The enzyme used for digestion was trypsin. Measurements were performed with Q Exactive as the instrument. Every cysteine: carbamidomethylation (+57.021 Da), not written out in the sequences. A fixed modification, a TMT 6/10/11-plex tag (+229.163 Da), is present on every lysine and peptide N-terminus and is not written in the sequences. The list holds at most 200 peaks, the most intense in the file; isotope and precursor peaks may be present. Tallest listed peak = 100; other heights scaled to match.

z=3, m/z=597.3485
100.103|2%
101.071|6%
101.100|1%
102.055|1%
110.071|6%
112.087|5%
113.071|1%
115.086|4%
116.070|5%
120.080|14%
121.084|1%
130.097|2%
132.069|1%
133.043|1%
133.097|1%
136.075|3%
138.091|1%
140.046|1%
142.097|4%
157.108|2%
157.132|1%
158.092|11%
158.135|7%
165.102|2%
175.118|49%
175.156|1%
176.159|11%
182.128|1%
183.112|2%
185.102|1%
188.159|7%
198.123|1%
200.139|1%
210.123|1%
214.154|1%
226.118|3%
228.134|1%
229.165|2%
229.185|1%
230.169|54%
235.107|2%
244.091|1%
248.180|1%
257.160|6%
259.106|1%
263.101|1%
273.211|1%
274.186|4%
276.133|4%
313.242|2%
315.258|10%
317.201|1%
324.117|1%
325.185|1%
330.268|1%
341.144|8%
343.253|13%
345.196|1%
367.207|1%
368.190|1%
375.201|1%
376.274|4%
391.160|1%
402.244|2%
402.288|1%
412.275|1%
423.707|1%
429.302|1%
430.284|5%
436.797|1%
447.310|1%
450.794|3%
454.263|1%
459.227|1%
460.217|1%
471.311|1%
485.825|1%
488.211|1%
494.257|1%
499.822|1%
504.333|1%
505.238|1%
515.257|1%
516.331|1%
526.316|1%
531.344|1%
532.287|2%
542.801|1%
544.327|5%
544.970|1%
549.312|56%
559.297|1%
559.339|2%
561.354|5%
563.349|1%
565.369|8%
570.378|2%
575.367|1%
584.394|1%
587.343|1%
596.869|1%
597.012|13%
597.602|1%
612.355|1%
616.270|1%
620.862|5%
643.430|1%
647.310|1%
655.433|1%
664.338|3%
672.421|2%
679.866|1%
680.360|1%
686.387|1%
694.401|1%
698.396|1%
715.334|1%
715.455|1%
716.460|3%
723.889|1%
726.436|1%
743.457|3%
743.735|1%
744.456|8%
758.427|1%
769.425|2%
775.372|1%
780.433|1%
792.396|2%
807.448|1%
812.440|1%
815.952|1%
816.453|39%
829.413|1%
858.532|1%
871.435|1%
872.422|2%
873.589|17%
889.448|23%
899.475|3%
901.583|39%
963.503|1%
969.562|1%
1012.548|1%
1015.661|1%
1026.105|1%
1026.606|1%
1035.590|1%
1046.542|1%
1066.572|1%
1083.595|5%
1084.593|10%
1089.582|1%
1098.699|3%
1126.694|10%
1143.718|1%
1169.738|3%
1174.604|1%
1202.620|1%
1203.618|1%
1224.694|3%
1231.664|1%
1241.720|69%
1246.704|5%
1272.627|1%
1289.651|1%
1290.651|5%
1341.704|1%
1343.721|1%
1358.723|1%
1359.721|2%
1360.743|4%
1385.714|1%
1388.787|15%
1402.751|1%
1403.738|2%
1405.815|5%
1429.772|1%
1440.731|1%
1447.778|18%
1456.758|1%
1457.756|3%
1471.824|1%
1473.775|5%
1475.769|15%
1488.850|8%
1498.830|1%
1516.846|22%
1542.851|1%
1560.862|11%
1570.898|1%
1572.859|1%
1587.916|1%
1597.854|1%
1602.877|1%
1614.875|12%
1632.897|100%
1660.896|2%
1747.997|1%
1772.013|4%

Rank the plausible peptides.
1) LSNKPQDFQVR 0.99

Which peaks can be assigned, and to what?
imm Q (101.071), imm R-NH3 (112.087), imm F (120.080), imm F isotope (121.084), y1-H2O (157.108), y1-NH3 (158.092), y1 (175.118), internal PQ-CO (198.123), internal QV-CO (200.139), internal PQ (226.118), internal QV (228.134), cleaved tag (230.169), internal DF-CO (235.107), internal QD (244.091), y2-NH3 (257.160), internal DF (263.101), y2 (274.186), internal FQ (276.133), a1 (315.258), internal PQD (341.144), b1 (343.253), internal FQV (375.201), internal QDF (391.160), y3 (402.244), a2 (402.288), b2-H2O (412.275), b2 (430.284), internal PQDF (488.211), b5 2+ (499.822), a3 (516.331), b3-H2O (526.316), y4-NH3 (532.287), b3 (544.327), y4 (549.312), internal SNK (559.339), b7-H2O 2+ (612.355), internal PQDFQ (616.270), y5-NH3 (647.310), y5 (664.338), b8-NH3 2+ (686.387), internal KPQD (698.396), internal PQDFQV (715.334), y6-NH3 (775.372), y6 (792.396), y7-H2O (871.435), y7-NH3 (872.422), a4 (873.589), y7 (889.448), b4 (901.583), a6 (1098.699), b6 (1126.694), b7-NH3 (1224.694), b7 (1241.720), y8 (1246.704), y9-NH3 (1343.721), y9 (1360.743), b8 (1388.787), y10-H2O (1429.772), y10 (1447.778), a9 (1488.850), b9-H2O (1498.830), b9 (1516.846)

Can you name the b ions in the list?
b1, b2, b3, b4, b5, b6, b7, b8 and b9.